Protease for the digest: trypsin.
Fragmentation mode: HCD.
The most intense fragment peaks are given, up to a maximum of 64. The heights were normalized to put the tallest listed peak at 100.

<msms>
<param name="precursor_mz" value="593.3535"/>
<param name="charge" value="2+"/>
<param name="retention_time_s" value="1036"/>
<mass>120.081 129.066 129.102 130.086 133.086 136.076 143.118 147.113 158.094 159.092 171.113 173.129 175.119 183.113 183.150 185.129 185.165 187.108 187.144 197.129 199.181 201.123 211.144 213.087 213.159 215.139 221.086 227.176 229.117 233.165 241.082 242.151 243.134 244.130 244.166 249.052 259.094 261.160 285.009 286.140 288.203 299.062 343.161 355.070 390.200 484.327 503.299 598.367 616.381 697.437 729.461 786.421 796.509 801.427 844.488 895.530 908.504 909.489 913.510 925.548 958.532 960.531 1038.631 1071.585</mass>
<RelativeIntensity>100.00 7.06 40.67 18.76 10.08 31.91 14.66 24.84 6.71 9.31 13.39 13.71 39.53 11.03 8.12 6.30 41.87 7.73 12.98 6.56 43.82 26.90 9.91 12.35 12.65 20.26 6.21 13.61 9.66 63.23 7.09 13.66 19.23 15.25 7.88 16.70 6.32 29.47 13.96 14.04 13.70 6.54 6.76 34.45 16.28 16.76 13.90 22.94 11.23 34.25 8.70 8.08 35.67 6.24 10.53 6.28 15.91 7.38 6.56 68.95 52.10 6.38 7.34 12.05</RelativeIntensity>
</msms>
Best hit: FLEVVNPLVR
Reliability: 99%
Modified residues: none; Calculated mass: 1184.6917 Da; Mass error: +0.6 ppm; Cleavages seen: 7 of 9; Observed mass: 1184.692 Da; Order not shown by the fragments: P7-V9
Assigned peaks: imm F = 120.081; y1-NH3 = 158.094; y1 = 175.119; a2 = 233.165; b2 = 261.160; b3 = 390.200; y4 = 484.327; y5 = 598.367; y6 = 697.437; y7 = 796.509; y8 = 925.548; y9 = 1038.631